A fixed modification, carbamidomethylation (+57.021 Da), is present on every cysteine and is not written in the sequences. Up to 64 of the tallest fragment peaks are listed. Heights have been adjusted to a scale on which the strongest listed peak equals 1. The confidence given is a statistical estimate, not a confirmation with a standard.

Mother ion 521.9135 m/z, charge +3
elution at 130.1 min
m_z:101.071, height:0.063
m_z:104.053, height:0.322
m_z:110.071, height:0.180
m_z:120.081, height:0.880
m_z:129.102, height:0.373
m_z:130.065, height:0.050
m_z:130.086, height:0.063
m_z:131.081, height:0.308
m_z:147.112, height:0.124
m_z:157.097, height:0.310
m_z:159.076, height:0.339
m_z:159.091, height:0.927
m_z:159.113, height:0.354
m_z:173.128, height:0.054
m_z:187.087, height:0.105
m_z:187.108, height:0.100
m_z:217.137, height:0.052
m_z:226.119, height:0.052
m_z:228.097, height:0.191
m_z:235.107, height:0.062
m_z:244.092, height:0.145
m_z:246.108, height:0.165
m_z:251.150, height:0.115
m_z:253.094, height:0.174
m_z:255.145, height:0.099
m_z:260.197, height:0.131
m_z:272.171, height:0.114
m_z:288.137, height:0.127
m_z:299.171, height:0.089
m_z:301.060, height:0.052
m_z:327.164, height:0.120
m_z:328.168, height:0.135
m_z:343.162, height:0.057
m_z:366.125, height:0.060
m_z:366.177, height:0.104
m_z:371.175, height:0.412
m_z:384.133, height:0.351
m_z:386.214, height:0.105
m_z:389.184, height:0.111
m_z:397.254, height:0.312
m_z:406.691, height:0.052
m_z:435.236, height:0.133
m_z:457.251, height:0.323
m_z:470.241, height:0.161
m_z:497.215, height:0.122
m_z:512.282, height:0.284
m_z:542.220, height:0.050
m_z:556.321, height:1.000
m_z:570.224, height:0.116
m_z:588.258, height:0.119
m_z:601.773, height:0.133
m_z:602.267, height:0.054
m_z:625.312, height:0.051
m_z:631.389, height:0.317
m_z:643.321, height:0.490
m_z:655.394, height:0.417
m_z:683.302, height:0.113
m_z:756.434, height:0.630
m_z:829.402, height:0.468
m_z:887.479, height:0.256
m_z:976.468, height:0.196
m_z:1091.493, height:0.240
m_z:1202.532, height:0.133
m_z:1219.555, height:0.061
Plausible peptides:
* TGSVQDFWMDHIK: very high
Mods: none
Formula: C70H102N18O21S
Ion assignments: immonium Q = 101.071, immonium M = 104.053, immonium H = 110.071, immonium F = 120.081, y1-H2O = 129.102, y1-NH3 = 130.086, a2 = 131.081, y1 = 147.112, b2 = 159.076, immonium W = 159.091, int(SV-CO) = 159.113, int(SV) = 187.108, b3-H2O = 228.097, int(QD) = 244.092, b3 = 246.108, int(HI) = 251.150, int(DH) = 253.094, y2 = 260.197, b4-H2O = 327.164, int(VQD) = 343.162, int(DHI) = 366.177, int(MDH) = 384.133, y3 = 397.254, y6-NH3^2 = 406.691, int(MDHI) = 497.215, y4 = 512.282, b6 = 588.258, y9-NH3^2 = 601.773, y5-H2O = 625.312, y5 = 643.321, y6 = 829.402, y7 = 976.468, y8 = 1091.493, y9-NH3 = 1202.532, y9 = 1219.555

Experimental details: The protease here was trypsin. Instrument | Q Exactive.